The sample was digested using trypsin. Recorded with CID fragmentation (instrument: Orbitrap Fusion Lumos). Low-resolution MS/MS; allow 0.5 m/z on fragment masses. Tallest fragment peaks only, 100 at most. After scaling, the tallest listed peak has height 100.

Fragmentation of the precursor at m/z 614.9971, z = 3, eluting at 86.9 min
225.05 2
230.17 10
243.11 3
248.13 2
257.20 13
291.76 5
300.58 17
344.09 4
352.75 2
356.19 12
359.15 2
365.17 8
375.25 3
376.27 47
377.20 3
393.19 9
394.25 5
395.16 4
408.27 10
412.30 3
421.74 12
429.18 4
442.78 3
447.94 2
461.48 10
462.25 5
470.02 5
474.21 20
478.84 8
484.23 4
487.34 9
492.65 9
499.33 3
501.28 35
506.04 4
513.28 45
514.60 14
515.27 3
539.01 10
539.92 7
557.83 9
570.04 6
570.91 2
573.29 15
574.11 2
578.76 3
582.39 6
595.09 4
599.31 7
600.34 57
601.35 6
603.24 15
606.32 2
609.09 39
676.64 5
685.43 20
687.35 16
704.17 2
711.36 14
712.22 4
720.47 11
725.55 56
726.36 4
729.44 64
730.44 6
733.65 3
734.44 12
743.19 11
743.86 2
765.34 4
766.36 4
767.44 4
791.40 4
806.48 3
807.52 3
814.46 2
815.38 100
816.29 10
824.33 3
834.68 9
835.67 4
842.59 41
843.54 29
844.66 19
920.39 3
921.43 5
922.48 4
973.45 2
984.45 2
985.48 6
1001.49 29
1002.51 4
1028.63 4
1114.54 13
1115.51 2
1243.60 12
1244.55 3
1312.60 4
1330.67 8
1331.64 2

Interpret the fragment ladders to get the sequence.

A neutral mass of 1841.969 Da follows from the precursor at m/z 614.9971 with charge 3+.

Reading from the C-terminal end, the y series starts at water plus a proton (19.018):
y1 376.27: +357.25 = K(+229.16)
y2 513.28: +137.01 = H
y3 600.34: +87.06 = S
y4 729.44: +129.10 = E
y5 842.59: +113.15 = L/I
y6 1028.63: +186.04 = W
Remaining mass between the last y ion and MH+: 814.35 = a gap, not read here

b ions in order from the N-terminus, measured from a proton (1.007):
b1 359.15: +358.14 = E with the terminal +229.16
b2 474.21: +115.06 = D
b3 573.29: +99.08 = V
b4 687.35: +114.06 = N
b5 815.38: +128.03 = Q
b6 1001.49: +186.11 = W
b7 1114.54: +113.05 = L/I
b8 1243.60: +129.06 = E
b9 1330.67: +87.07 = S
MH+ minus water minus the last b ion: 494.30 = a mass that would fit H + K(+229.16)

[TMT6plex]-EDVNQWLESHK[TMT6plex] is the matched peptide, and its calculated mass is 1841.968 Da. These steps cannot tell L from I.

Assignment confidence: high, 99%
Explained peaks:
m/z 257.20: y2 2+
m/z 300.58: y3 2+
m/z 359.15: b1
m/z 365.17: y4 2+
m/z 376.27: y1
m/z 377.20: y1 isotope
m/z 408.27: b5 2+
m/z 421.74: y5 2+
m/z 474.21: b2
m/z 501.28: b6 2+
m/z 513.28: y2
m/z 514.60: y6 2+
m/z 557.83: b7 2+
m/z 573.29: b3
m/z 574.11: b3 isotope
m/z 578.76: y7 2+
m/z 582.39: y3-H2O
m/z 600.34: y3
m/z 601.35: y3 isotope
m/z 609.09: precursor-H2O 3+
m/z 685.43: y9 2+
m/z 687.35: b4
m/z 711.36: y4-H2O
m/z 712.22: y4-H2O isotope
m/z 725.55: b10-H2O 2+
m/z 729.44: y4
m/z 730.44: y4 isotope
m/z 734.44: b10 2+
m/z 743.19: y10 2+
m/z 815.38: b5
m/z 816.29: b5 isotope
m/z 842.59: y5
m/z 843.54: y5 isotope
m/z 984.45: b6-NH3
m/z 1001.49: b6
m/z 1002.51: b6 isotope
m/z 1028.63: y6
m/z 1114.54: b7
m/z 1115.51: b7 isotope
m/z 1243.60: b8
m/z 1244.55: b8 isotope
m/z 1312.60: b9-H2O
m/z 1330.67: b9
m/z 1331.64: b9 isotope